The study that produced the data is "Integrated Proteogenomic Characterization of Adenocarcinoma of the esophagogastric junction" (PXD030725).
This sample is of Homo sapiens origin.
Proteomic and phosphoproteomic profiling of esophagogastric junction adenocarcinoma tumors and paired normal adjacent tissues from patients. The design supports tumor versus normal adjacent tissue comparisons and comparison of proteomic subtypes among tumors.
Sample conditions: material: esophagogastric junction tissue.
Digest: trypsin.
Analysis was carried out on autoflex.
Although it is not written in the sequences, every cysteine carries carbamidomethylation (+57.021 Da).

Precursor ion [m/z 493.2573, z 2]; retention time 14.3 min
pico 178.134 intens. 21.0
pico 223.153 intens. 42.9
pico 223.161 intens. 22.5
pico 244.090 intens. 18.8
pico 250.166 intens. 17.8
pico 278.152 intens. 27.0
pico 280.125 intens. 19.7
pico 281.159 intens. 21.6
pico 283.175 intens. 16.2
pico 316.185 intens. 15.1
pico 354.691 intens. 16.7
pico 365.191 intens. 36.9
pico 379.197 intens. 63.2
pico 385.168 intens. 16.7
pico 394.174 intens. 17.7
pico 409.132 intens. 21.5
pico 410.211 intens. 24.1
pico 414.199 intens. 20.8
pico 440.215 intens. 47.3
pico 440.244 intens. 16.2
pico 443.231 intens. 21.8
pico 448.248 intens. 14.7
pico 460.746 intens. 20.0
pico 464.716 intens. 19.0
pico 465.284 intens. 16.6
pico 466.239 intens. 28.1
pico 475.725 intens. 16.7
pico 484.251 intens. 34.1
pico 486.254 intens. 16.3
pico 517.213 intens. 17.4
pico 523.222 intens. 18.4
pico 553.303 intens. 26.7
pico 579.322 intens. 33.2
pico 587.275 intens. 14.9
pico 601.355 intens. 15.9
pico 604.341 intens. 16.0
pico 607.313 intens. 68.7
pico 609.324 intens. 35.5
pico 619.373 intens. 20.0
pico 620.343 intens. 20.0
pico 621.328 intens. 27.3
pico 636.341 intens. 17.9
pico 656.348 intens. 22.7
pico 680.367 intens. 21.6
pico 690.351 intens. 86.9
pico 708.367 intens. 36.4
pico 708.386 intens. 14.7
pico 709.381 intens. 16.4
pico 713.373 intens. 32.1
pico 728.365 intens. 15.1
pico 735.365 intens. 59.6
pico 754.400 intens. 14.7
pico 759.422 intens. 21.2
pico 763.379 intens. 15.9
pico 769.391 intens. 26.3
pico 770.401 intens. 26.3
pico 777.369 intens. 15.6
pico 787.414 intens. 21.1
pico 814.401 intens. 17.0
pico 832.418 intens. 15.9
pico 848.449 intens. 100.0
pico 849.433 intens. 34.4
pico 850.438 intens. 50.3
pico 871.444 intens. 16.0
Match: HINELTMK (98%)
Modifications: none
Elemental formula: C42H72N12O13S
Precursor mass error: -6.3 ppm
Intensity explained: 38%
Bonds covered: 5 of 7
Protein: TBC1 domain family member 17 (TBC1D17, Q9HA65)
Location: 554-561
Order not shown by the fragments: E4-L5, M7-K8
Fragment annotation:
| m/z | ion |
|---|---|
| 223.153 | a2 |
| 278.152 | y2 |
| 354.691 | b6++ |
| 365.191 | b3 |
| 379.197 | y3 |
| 484.251 | precursor-H2O++ |
| 579.322 | a5 |
| 607.313 | b5 |
| 621.328 | y5 |
| 680.367 | a6 |
| 690.351 | b6-H2O |
| 708.367 | b6 |
| 735.365 | y6 |
| 848.449 | y7 |